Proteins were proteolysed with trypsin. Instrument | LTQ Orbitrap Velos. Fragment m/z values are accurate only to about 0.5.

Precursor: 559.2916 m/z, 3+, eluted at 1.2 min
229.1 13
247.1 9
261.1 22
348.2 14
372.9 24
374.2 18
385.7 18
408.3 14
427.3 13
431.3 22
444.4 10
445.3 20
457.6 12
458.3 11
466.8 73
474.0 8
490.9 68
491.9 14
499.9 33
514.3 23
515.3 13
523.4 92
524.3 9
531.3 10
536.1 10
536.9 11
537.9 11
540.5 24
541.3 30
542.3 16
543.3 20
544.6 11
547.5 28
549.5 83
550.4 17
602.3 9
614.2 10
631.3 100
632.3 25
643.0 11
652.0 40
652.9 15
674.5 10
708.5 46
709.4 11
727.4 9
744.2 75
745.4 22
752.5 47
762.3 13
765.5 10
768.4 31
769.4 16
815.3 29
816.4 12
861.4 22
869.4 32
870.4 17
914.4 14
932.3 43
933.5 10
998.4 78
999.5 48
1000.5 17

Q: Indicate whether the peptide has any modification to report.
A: Yes. Modification(s): carbamidomethylation on C8.

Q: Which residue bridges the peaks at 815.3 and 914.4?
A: A residue mass of 99.1, that of valine (V), matches the observed gap of 99.1.

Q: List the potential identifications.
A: TASITGAC[Carbamidomethyl]VALADALNK - confident

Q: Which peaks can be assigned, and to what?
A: 261.1 y2, 374.2 y3, 445.3 y4, 631.3 y6, 744.2 y7, 815.3 y8, 408.3 y8^2+, 914.4 y9, 537.9 y10^2+, 752.5 y15^2+, 474.0 b5, 531.3 b6, 602.3 b7, 762.3 b8, 861.4 b9, 431.3 b9^2+, 932.3 b10, 466.8 b10^2+, 523.4 b11^2+, 708.5 b15^2+, 765.5 b16^2+, 614.2 y6-NH3, 457.6 y9^2+ or b10-H2O^2+, 652.0 b14^2+ or y13^2+, 632.3 y6 iso1, 745.4 y7 iso1, 816.4 y8 iso1, 933.5 b10 iso1

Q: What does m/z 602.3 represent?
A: Ion b7 is the peak at m/z 602.3: the first 7 residues (TASITGA), charge 1+.